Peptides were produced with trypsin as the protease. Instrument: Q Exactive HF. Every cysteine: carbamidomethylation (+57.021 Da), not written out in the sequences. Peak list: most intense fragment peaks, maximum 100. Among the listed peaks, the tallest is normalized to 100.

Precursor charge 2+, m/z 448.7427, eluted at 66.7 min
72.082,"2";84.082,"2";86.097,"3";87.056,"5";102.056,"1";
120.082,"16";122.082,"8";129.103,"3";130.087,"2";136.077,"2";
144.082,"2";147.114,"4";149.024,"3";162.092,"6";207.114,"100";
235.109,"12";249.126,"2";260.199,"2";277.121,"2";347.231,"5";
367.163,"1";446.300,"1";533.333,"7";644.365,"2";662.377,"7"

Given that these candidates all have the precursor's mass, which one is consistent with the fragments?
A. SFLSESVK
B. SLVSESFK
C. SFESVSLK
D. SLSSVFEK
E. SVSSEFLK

C, which is SFESVSLK. b and y ions with a match: 3 for A, 1 for B, 7 for C, 1 for D and 2 for E.

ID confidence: high
Fragment annotation:
m/z 72.08: V immonium
m/z 84.08: K-NH3 immonium
m/z 86.10: L/I immonium
m/z 102.06: E immonium
m/z 120.08: F immonium
m/z 129.10: y1-H2O+
m/z 130.09: y1-NH3+
m/z 147.11: y1+
m/z 207.11: a2+
m/z 235.11: b2+
m/z 249.13: int FE-CO
m/z 260.20: y2+
m/z 277.12: int FE
m/z 347.23: y3+
m/z 446.30: y4+
m/z 533.33: y5+
m/z 644.37: y6-H2O+
m/z 662.38: y6+